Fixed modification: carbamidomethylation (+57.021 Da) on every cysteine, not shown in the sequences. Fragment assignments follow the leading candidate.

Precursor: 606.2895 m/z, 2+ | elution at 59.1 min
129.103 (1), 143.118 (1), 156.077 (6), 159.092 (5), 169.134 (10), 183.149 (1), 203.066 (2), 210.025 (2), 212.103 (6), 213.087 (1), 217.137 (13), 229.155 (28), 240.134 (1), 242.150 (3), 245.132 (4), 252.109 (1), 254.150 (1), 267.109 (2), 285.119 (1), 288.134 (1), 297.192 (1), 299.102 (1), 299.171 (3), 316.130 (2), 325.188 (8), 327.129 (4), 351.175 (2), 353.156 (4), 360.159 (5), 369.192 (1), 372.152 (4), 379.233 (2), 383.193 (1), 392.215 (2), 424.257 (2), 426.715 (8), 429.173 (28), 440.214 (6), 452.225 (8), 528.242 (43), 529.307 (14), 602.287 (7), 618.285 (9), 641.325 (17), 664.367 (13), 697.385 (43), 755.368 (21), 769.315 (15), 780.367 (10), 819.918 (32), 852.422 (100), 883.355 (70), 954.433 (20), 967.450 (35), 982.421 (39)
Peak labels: 156.077 (y1 +H); 285.119 (y2 +E); 372.152 (y3 +S); 429.173 (y4 +G); 528.242 (y5 +V); 641.325 (y6 +I); 755.368 (y7 +N); 852.422 (y8 +P); 426.715 (y8++); 967.450 (y9 +D); 245.132 (b2 +IM); 360.159 (b3 +D); 267.109 (y2-H2O); 217.137 (a2); 212.103 (internal-PN); 213.087 (internal-DP); 325.188 (internal-PNI); 327.129 (internal-DPN); 424.257 (internal-PNIV); 440.214 (internal-DPNI)
Rank 1: IMDPNIVGSEH, 99%
Elemental formula: C51H82N14O18S | Mass error: -0.6 ppm | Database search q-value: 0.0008 | Protein: ATP synthase F(1) complex subunit beta, mitochondrial (ATP5F1B, P06576) | Taxon: Homo sapiens | Precursor neutral mass: 1210.564 Da

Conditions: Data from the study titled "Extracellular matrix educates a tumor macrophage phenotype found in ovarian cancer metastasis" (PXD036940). The sample was sourced from Homo sapiens. Conditions of this sample: clinical group: ovarian cancer metastasis; extract: ECM enrichment, urea solubilization, trypsin digest. Proteolysis: trypsin. The measurements were made on Q Exactive.